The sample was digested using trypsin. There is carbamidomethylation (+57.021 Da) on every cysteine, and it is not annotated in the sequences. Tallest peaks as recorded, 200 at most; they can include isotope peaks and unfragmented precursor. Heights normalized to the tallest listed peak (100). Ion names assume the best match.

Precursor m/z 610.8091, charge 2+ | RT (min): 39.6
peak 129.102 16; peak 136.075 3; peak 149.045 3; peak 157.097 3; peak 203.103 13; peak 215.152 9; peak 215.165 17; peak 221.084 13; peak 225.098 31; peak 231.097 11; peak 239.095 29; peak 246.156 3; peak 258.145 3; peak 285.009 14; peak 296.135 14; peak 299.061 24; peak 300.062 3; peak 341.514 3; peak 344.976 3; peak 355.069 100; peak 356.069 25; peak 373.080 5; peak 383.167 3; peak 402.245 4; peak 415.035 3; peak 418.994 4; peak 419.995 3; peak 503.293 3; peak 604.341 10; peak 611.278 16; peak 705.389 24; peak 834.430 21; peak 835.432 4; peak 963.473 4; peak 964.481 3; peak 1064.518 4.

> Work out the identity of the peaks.
a2: 129.102
b2: 157.097
y2: 246.156
b3: 258.145
y4: 402.245
y5: 503.293
y6: 604.341
y7: 705.389
y8: 834.430
y8 iso1: 835.432
y9: 963.473
y9 iso1: 964.481
y10: 1064.518

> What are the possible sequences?
GVTEETTTGVAR
Chance of being right: 0.99
Could also be: none

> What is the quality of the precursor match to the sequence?
The m/z calculates to 610.8095, so the error is -0.7 ppm.